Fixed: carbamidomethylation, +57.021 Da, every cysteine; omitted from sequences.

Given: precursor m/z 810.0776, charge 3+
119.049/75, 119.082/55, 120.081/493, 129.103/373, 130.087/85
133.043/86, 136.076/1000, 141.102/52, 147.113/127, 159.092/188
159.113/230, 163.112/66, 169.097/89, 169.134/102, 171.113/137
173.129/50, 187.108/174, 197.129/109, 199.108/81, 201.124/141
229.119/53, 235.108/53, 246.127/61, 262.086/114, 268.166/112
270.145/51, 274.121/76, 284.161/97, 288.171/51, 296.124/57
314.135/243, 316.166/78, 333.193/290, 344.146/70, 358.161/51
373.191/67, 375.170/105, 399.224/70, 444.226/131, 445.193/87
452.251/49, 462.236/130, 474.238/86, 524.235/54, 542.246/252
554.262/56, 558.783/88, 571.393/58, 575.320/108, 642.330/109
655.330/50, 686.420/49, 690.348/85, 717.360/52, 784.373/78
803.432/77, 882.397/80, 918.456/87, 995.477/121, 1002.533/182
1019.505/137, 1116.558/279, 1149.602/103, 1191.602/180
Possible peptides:
1. VSVTCLVKDFYPTDIDIEWK, 99%
Mods: only the fixed ones
Cleavages seen: 12 of 19
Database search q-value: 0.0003
Order not shown by the fragments: V1-S2, V3-D9
Explained peaks: {"y1": 147.113, "y2": 333.193, "y3": 462.236, "y4": 575.320, "y5": 690.348, "y6": 803.432, "y7": 918.456, "y8": 1019.505, "y9": 1116.558, "y9++": 558.783, "b2": 187.108, "b9": 1002.533, "b10": 1149.602, "y1-H2O": 129.103, "y1-NH3": 130.087, "y2-NH3": 316.166, "y3-H2O": 444.226, "b2-H2O": 169.097, "b3-H2O": 268.166, "b6-H2O": 642.330, "a2": 159.113, "int. PT-CO": 171.113, "int. VT-CO": 173.129, "int. PT": 199.108, "int. VT": 201.124, "int. DI": 229.119, "int. CL-CO": 246.127, "int. TC": 262.086, "int. CL": 274.121, "int. PTD-H2O": 296.124, "int. PTD": 314.135, "int. DID": 344.146, "int. DIE": 358.161, "int. CLV": 373.191, "int. TCL": 375.170, "int. TDID": 445.193, "int. VTCL": 474.238, "int. PTDID": 542.246, "int. KDFY": 554.262, "int. PTDIDI": 655.330, "immonium F": 120.081, "immonium C(cam)": 133.043, "immonium Y": 136.076, "immonium W": 159.092}

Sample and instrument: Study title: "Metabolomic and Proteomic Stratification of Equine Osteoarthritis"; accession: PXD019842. The sample was prepared from Equus caballus. Protease: trypsin. The experiment used Q Exactive as its mass spectrometer.